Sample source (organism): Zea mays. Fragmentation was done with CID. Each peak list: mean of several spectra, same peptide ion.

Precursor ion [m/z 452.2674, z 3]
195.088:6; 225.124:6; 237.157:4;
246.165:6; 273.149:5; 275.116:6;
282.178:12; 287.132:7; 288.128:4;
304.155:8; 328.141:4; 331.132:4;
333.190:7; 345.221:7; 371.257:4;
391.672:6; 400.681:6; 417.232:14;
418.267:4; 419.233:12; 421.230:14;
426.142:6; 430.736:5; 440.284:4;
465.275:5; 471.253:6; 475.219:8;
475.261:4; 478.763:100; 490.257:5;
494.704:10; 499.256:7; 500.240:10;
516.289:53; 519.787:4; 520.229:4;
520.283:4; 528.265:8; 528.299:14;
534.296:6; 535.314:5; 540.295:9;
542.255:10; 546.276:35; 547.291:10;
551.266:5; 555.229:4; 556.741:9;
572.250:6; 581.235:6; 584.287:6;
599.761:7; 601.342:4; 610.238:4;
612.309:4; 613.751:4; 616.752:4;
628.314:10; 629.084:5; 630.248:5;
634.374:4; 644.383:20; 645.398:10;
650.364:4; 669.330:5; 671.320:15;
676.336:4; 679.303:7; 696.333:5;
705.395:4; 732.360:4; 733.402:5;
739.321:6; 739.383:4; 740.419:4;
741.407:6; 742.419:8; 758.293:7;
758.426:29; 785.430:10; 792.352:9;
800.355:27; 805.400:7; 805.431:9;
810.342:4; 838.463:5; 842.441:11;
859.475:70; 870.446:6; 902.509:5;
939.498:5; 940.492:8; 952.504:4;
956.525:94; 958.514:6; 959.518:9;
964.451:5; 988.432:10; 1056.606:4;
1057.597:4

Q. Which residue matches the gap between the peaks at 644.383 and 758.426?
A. Gap: 114.043 | Match: asparagine (N) | Residue mass: 114.043

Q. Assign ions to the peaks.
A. y3 at 419.23; y4 at 516.29; y5 at 644.38; y6 at 758.43; y7 at 859.48; y8 at 956.53; y8^2 at 478.76; y9^2 at 528.30; b10^2 at 534.30; y4-NH3 at 499.26; y6-NH3 at 741.41; y7-NH3 at 842.44; y7-H2O^2 at 421.23; y8-NH3 at 939.50; y9-NH3^2 at 519.79; b3-H2O at 282.18; int PTNKPM at 669.33; y9-NH3^2 iso1 at 520.28

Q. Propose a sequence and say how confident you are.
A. VTVVPTNKPMIR (0.99)

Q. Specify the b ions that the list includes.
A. b10.